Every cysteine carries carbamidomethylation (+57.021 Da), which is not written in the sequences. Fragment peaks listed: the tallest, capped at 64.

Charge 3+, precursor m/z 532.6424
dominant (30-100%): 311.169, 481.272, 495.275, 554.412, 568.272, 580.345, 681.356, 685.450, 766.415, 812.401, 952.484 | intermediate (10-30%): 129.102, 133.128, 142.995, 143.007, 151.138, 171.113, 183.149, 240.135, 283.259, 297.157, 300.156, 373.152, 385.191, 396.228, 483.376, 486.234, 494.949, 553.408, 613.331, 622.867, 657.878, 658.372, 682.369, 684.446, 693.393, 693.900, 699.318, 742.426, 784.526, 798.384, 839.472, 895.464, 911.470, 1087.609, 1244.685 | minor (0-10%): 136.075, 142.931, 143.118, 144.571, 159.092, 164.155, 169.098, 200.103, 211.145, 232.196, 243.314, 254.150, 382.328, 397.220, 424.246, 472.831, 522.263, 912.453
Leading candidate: LPAAGVGDMVMATVK[+4.0251]K[+4.0251], secure, 99%
PTMs: a SILAC label on K15 and a SILAC label on K16
Elemental formula: C69H114[2H]8N18O20S2
Mass error: +1.7 ppm
Intensity explained: 38%
Bonds covered: 12 of 15
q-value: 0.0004
Protein: Large ribosomal subunit protein uL14 (RPL23, P62829)
Protein positions: 52-67
Taxon: Homo sapiens
Observed mass: 1594.905 Da
Fragment annotation: y1-H2O = 133.128, y1 = 151.138, a2 = 183.149, AAG internal = 200.103, b2 = 211.145, PAA internal = 240.135, y2 = 283.259, PAAG internal = 297.157, y3 = 382.328, PAAGV internal = 396.228, y4 = 483.376, y15³⁺ = 494.949, y5 = 554.412, y13²⁺ = 657.878, b8 = 681.356, y6 = 685.450, y14²⁺ = 693.393, y14²⁺ 13C = 693.900, y7 = 784.526, b9 = 812.401, b10 = 911.470, y10 = 1087.609

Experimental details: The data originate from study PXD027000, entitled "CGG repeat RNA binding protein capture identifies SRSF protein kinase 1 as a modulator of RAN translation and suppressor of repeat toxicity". Taxonomy: Homo sapiens. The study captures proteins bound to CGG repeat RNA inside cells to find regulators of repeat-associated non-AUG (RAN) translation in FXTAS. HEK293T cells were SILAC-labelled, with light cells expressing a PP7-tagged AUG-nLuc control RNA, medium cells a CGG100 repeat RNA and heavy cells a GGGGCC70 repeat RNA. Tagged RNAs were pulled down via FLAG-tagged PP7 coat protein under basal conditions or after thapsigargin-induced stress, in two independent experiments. Experimental condition: strain: HEK293T; material: cells; extract: FLAG pull-down of PP7-tagged RNA. Proteolytic enzyme: trypsin. Instrument: Orbitrap Fusion (fragmentation by HCD).